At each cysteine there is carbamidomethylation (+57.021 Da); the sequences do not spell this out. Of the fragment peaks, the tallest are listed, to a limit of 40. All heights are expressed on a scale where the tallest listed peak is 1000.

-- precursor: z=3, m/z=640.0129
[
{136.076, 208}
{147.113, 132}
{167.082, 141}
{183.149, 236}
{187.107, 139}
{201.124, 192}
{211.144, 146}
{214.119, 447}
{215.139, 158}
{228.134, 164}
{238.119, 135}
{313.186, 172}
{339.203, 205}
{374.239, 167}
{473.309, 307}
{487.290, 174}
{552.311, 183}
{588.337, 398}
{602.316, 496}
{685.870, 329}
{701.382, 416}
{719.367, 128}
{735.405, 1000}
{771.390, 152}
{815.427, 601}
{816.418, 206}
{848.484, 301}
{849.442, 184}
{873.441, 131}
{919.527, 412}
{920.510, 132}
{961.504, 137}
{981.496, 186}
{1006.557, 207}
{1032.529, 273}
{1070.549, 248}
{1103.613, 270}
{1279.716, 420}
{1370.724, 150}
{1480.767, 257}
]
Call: KTTGVDVNPSALFDVQVK
Certainty: near certain
Runners-up: nothing close
Modifications: none
Mass error: -2.0 ppm
Bonds covered: 12 of 17
Source protein: Alpha-1,4 glucan phosphorylase (SMACR_09126, A0A8S8ZGG3)
Organism: Sordaria macrospora
Observed mass: 1917.017 Da
Order taken from the database: K1-V5, Q16-V17
Peak assignments: 147.113 (y1), 214.119 (internal-VN), 228.134 (internal-VQ), 313.186 (b3-18), 374.239 (y3), 473.309 (y4), 487.290 (b5), 552.311 (y10^2), 588.337 (y5), 602.316 (b6), 701.382 (b7), 735.405 (y6), 815.427 (b8), 848.484 (y7), 919.527 (y8), 981.496 (b10-18), 1006.557 (y9), 1070.549 (b11), 1103.613 (y10)

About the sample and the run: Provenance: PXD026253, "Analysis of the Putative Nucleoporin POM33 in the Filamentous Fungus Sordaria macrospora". This sample is of Sordaria macrospora origin. Sample details: material: mycelium; medium: biomalt maize medium (BMM), liquid; time: 3 days growth; extract: anti-TagRFP-T pulldown, in-gel tryptic digest. Cleavage enzyme: trypsin. Instrument of acquisition: Q Exactive HF. Multiply charged fragments may be listed at their singly charged m/z, since the data were charge-deconvoluted.